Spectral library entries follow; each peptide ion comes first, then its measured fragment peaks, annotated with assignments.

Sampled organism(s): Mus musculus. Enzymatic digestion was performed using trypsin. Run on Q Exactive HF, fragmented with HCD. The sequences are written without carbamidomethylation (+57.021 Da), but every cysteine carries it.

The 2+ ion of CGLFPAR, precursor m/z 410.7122
110.072	372	?
112.087	110	imm. R-NH3
115.087	102	?
116.071	104	?
116.328	91	?
116.331	67	?
119.049	70	?
120.081	639	imm. F
127.051	196	?
127.087	69	?
128.082	81	?
129.066	72	?
129.103	995	?
130.065	102	?
130.087	360	?
133.043	160	a1
136.076	408	?
141.102	97	?
141.719	69	?
143.118	89	?
145.044	119	?
147.113	520	?
157.109	77	y1-H2O
157.134	273	?
158.093	99	y1-NH3
159.092	169	?
169.097	108	?
175.119	999	y1
176.216	66	?
183.113	88	?
183.150	116	?
185.092	91	?
185.129	77	?
185.165	85	?
190.065	164	a2
193.098	91	?
197.129	122	?
200.049	67	b2-H2O
201.033	108	?
201.123	72	?
204.135	86	?
211.208	85	?
212.140	73	?
215.139	92	?
218.060	467	b2
226.119	126	?
229.130	91	y2-NH3
237.124	458	?
240.135	135	?
246.157	116	y2
286.123	67	?
303.308	115	?
310.175	100	?
311.210	70	?
326.183	331	y3-NH3
327.077	69	?
331.144	216	b3
343.209	498	y3
405.273	84	?
490.279	402	y4
551.294	66	?
603.361	178	y5
623.296	84	?
660.384	241	y6
Probability: 99%

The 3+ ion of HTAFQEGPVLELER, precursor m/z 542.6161
110.072	479	imm. H
120.081	382	imm. F
127.087	70	?
129.102	810	?
130.086	190	?
136.076	227	?
147.113	245	?
155.081	86	?
157.097	149	?
169.134	202	?
173.129	135	?
175.119	301	y1
181.097	116	?
183.113	70	?
185.092	229	?
185.165	199	?
187.087	82	?
197.129	122	?
197.165	83	?
199.181	208	?
201.123	105	?
213.160	131	?
215.139	95	?
226.155	284	?
229.100	70	?
239.114	201	b2
240.135	68	?
241.082	120	?
243.134	196	?
244.166	999	?
248.115	98	?
280.166	98	?
298.176	85	?
303.312	86	?
310.151	173	b3
369.214	77	?
371.248	71	?
417.246	143	y3
427.220	225	?
430.267	73	?
432.301	72	?
457.220	175	b4
474.247	108	?
478.276	91	?
498.256	136	?
525.322	112	?
526.288	128	?
529.335	114	?
546.288	162	y4
585.279	80	b5
595.309	160	?
613.322	84	?
658.379	185	?
659.373	415	y5
702.353	108	?
758.440	152	y6
771.342	115	b7
771.462	190	?
817.440	106	?
855.493	141	y7
858.494	384	?
873.503	78	?
912.514	120	y8
955.546	152	?
Probability: 99%